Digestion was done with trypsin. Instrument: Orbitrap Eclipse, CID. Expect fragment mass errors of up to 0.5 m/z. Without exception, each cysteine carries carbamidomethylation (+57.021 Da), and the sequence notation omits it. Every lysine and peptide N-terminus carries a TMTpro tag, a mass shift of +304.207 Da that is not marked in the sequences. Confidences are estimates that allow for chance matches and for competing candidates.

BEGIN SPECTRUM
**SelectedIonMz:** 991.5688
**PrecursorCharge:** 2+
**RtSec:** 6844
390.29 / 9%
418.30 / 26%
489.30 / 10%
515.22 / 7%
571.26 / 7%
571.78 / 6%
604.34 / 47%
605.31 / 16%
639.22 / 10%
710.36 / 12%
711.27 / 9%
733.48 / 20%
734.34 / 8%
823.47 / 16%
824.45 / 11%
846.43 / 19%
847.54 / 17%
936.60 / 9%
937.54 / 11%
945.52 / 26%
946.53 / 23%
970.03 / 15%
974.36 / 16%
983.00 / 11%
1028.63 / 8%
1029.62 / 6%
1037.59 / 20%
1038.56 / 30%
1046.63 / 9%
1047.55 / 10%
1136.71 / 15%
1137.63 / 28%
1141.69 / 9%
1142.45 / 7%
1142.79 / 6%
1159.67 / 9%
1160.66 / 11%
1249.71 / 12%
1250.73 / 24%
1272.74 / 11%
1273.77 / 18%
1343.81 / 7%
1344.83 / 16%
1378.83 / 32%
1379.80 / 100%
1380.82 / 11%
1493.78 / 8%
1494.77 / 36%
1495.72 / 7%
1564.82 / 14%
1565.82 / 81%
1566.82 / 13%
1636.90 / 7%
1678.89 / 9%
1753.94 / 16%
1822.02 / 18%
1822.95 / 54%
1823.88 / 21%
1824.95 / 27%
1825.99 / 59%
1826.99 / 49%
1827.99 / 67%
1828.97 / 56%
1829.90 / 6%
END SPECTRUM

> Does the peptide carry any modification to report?
No, none.

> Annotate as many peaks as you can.
y5 639.22, y6 710.36, y7 823.47, y8 936.60, y9 1037.59, y10 1136.71, y11 1249.71, y12 1378.83, y13 1493.78, y14 1564.82, b1 418.30, b2 489.30, b3 604.34, b4 733.48, b5 846.43, b6 945.52, b7 1046.63, b8 1159.67, b9 1272.74, b10 1343.81, b7-H2O 1028.63, b8-H2O 1141.69, a1 390.29, b3 M+1 605.31, b4 M+1 734.34

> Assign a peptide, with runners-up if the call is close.
LADELVTLLAYEATR
Certainty: 0.90